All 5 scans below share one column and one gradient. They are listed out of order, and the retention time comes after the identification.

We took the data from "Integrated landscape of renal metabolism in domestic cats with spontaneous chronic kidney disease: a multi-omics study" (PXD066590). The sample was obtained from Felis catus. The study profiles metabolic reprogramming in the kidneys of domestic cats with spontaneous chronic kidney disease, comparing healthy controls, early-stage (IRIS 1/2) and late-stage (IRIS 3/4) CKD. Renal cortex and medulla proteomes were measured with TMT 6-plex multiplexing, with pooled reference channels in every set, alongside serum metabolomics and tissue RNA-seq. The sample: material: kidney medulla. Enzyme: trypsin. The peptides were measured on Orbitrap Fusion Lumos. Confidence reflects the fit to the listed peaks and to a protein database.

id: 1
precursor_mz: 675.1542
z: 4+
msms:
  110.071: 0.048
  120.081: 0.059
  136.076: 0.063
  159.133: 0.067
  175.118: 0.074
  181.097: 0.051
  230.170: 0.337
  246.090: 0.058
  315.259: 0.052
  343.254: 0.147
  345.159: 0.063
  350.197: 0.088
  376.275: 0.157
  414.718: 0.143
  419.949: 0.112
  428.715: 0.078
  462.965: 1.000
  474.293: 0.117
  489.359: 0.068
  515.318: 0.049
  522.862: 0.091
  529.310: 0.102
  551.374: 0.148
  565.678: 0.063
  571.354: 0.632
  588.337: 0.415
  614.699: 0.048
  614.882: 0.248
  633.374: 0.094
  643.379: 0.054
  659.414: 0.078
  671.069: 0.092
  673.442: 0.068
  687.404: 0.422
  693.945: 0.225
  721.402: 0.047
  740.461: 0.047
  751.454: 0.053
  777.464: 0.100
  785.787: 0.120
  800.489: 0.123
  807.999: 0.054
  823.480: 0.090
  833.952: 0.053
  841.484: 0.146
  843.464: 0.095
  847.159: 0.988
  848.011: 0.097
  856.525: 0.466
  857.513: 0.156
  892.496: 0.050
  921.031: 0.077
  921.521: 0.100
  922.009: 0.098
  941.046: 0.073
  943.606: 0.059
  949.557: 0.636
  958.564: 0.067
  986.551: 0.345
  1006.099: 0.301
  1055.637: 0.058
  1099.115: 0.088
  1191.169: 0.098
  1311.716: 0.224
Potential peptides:
#1 [+229.1629]-IMNVIGEPIDERGPIK[+229.1629]TK[+229.1629], very high
Interpreted peaks: y1 +K[+229.1629] = 376.275; y5++ = 522.862; y6++ +G = 551.374; y7+++ +R = 419.949; y8++ +E = 693.945; y8+++ = 462.965; y9++ +D = 751.454; y10++ +I = 807.999; y11++ +P = 856.525; y11+++ = 571.354; y13++ +GE = 949.557; y13+++ = 633.374; y14++ +I = 1006.099; y14+++ = 671.069; y15++ +V = 1055.637; y17+++ +MN = 785.787; b1 +[+229.1629]-I = 343.254; b2 +M = 474.293; b3 +N = 588.337; b4 +V = 687.404; b5 +I = 800.489; b6 +G = 857.513; b7 +E = 986.551; b10 +PID = 1311.716; y11-NH3++ = 848.011; y13-NH3++ = 941.046; a1 = 315.259; a4 = 659.414; a7 = 958.564; int. MN = 246.090; int. MNV = 345.159; whole tag = 230.170
RT (min): 107.6

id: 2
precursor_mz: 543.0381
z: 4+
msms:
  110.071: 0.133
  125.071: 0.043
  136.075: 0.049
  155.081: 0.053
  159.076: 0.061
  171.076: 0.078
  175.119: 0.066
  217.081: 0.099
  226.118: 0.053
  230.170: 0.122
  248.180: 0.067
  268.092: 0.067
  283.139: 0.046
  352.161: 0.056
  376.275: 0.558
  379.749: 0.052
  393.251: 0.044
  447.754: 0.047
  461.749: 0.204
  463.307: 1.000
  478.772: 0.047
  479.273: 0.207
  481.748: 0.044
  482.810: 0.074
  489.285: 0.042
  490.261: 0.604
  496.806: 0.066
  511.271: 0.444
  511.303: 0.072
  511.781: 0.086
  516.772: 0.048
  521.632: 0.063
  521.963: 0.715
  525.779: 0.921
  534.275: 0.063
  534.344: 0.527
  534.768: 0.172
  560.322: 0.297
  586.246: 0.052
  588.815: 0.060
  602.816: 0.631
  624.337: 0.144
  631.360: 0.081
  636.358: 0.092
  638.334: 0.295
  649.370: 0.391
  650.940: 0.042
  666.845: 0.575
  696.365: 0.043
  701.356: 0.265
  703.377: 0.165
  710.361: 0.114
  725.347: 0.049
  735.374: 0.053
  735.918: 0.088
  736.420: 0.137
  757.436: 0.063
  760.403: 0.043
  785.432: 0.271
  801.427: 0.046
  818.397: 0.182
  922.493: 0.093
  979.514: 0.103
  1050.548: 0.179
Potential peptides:
#1 [+229.1629]-TASAPQHGAPGAGSTDASK[+229.1629], very high
Interpreted peaks: y1 +K[+229.1629] = 376.275; y2 +S = 463.307; y3 +A = 534.344; y4 +D = 649.370; b3 +[+229.1629]-TAS = 489.285; b4 +A = 560.322; b6 +PQ = 785.432; b7 +H = 922.493; b7++ = 461.749; b8 +G = 979.514; b8++ = 490.261; b9 +A = 1050.548; b9++ = 525.779; b11++ +PG = 602.816; b12++ +A = 638.334; b13++ +G = 666.845; b14++ +S = 710.361; b16++ +TD = 818.397; y4-H2O = 631.360; b8-NH3++ = 481.748; b9-H2O++ = 516.772; b14-H2O++ = 701.356; a6 = 757.436; int. PG = 155.081; int. AS = 159.076; int. TD = 217.081; int. PQ = 226.118; int. GAPG = 283.139; imm(H) = 110.071; whole tag = 230.170
RT (min): 19.0

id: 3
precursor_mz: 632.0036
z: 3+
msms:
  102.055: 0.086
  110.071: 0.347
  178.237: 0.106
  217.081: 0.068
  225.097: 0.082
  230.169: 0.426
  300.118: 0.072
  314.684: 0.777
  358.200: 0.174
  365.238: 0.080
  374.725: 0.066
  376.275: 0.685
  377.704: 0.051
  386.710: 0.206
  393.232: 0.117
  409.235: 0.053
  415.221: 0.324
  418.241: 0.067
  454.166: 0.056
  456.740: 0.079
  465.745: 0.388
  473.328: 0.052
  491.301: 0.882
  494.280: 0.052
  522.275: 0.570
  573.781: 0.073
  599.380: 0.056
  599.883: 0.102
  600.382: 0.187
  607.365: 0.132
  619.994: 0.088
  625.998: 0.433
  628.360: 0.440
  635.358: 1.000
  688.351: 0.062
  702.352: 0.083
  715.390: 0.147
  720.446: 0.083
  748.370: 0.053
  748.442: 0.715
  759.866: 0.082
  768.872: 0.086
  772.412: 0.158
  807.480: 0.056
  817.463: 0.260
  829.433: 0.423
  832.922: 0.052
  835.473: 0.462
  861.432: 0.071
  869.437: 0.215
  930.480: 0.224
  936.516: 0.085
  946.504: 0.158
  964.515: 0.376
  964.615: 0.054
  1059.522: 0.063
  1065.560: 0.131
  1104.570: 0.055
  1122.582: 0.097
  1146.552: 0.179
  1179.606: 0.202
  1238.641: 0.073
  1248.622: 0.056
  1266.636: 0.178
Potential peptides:
#1 [+229.1629]-YELISETGGSHDK[+229.1629], very high
Interpreted peaks: y1 +K[+229.1629] = 376.275; y2 +D = 491.301; y3 +H = 628.360; y3++ = 314.684; y4 +S = 715.390; y4++ = 358.200; y5 +G = 772.412; y5++ = 386.710; y6 +G = 829.433; y6++ = 415.221; y7 +T = 930.480; y7++ = 465.745; y8 +E = 1059.522; y9 +S = 1146.552; y9++ = 573.781; b1 +[+229.1629]-Y = 393.232; b2 +E = 522.275; b3 +L = 635.358; b4 +I = 748.442; b5 +S = 835.473; b6 +E = 964.515; b7 +T = 1065.560; b8 +G = 1122.582; b9 +G = 1179.606; b10 +S = 1266.636; b11++ +H = 702.352; b12++ +D = 759.866; y5-H2O++ = 377.704; y7-H2O++ = 456.740; b5-H2O = 817.463; b6-H2O = 946.504; b8-H2O = 1104.570; b10-H2O = 1248.622; a1 = 365.238; a2 = 494.280; a3 = 607.365; a4 = 720.446; a5 = 807.480; a6 = 936.516; a10 = 1238.641; precursor-H2O+++ = 625.998; int. SE = 217.081; int. SH = 225.097; imm(E) = 102.055; imm(H) = 110.071; whole tag = 230.169
RT (min): 45.5

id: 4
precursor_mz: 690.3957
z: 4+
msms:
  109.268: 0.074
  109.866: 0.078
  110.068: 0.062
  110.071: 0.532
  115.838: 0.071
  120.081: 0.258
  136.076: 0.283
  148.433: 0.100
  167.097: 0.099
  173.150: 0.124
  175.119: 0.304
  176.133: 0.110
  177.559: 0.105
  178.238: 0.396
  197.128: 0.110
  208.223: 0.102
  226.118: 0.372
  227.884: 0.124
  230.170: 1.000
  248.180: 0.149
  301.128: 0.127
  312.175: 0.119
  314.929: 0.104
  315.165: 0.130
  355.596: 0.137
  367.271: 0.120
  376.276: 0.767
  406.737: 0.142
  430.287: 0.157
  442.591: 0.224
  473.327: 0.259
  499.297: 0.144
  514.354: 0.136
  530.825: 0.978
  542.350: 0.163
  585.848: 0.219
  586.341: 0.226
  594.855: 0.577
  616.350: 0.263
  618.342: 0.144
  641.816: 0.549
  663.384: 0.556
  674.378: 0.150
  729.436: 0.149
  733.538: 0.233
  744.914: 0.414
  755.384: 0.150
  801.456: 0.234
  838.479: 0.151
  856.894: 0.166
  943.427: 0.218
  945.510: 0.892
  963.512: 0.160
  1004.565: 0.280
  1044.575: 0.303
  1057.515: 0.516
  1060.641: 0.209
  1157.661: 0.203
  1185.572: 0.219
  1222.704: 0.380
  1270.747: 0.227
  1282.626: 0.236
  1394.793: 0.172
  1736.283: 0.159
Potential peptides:
#1 [+229.1629]-VTEGLTDVILYHQPDDK[+229.1629]K[+229.1629], very high
Interpreted peaks: y1 +K[+229.1629] = 376.276; y2 +K[+229.1629] = 733.538; y2++ = 367.271; y5 +PDD = 1060.641; y5++ = 530.825; y6++ +Q = 594.855; y7++ +H = 663.384; y7+++ = 442.591; y8++ +Y = 744.914; y9++ +L = 801.456; b2 +[+229.1629]-VT = 430.287; b4 +EG = 616.350; b5 +L = 729.436; b7 +TD = 945.510; b8 +V = 1044.575; b9 +I = 1157.661; b10 +L = 1270.747; y6-H2O++ = 585.848; y6-NH3++ = 586.341; int. QP = 226.118; int. YH = 301.128; imm(H) = 110.071; imm(Y) = 136.076; whole tag = 230.170
RT (min): 112.5

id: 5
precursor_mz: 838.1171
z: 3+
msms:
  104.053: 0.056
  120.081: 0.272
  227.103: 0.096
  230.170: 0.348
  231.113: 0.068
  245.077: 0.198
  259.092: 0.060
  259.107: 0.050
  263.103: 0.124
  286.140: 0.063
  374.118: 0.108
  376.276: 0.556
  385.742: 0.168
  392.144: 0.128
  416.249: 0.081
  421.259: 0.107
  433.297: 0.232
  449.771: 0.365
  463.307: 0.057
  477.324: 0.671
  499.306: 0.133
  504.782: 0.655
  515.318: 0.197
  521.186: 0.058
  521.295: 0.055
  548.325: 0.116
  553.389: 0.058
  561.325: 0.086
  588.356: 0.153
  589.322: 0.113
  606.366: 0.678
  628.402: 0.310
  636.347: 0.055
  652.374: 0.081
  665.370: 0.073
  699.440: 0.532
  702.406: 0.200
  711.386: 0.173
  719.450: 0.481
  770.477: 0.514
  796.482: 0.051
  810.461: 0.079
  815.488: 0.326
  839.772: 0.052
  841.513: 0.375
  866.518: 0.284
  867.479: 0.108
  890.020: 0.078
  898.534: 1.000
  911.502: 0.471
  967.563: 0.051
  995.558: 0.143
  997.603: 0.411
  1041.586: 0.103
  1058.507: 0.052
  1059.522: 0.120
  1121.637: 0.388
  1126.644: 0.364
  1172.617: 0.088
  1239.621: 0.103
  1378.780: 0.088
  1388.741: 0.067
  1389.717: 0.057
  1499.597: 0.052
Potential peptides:
#1 [+229.1629]-WVLAAAGVEFDEEFLETK[+229.1629], very high
Interpreted peaks: y1 +K[+229.1629] = 376.276; y2 +T = 477.324; y3 +E = 606.366; y4 +L = 719.450; y5 +F = 866.518; y6 +E = 995.558; y8 +DE = 1239.621; b1 +[+229.1629]-W = 416.249; b2 +V = 515.318; b3 +L = 628.402; b4 +A = 699.440; b5 +A = 770.477; b6 +A = 841.513; b7 +G = 898.534; b8 +V = 997.603; b9 +E = 1126.644; b11 +FD = 1388.741; y3-H2O = 588.356; int. DE = 245.077; int. EE = 259.092; int. FD = 263.103; int. GVE = 286.140; int. DEE = 374.118; int. EFD = 392.144; int. EFDE = 521.186; imm(F) = 120.081; whole tag = 230.170
RT (min): 160.8